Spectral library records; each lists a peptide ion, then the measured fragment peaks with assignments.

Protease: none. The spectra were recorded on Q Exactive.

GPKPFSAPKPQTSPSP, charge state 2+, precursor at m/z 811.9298
  1340.6864(100) [y13]
  1325.7141(8)
  1323.6964(23) [b13]
  1244.6323(10)
  1225.6193(11) [y12-H2O]
  1096.5637(19) [y11]
  1041.5375(11)
  938.4935(30) [y9]
  853.4543(8)
  763.4008(21)
  754.3957(22) [b15++]
  753.8961(10)
  745.3925(9) [b15-H2O++]
  713.3463(39) [y7]
  695.4267(8)
  685.3652(26) [b7]
  668.8474(7)
  527.2963(6) [b5]
  414.1970(6) [PQTS internal]
  300.1558(26) [y3]
  283.1764(45) [b3]
  265.1663(38) [b3-H2O]
  226.1547(53) [PK internal]
  226.1186(11) [PQ internal]
  217.1332(5)
  203.1029(7) [y2]
  200.0009(5)
  185.0925(34) [y2-H2O]
  157.0972(4)
  155.0816(58) [b2]
How sure: 99%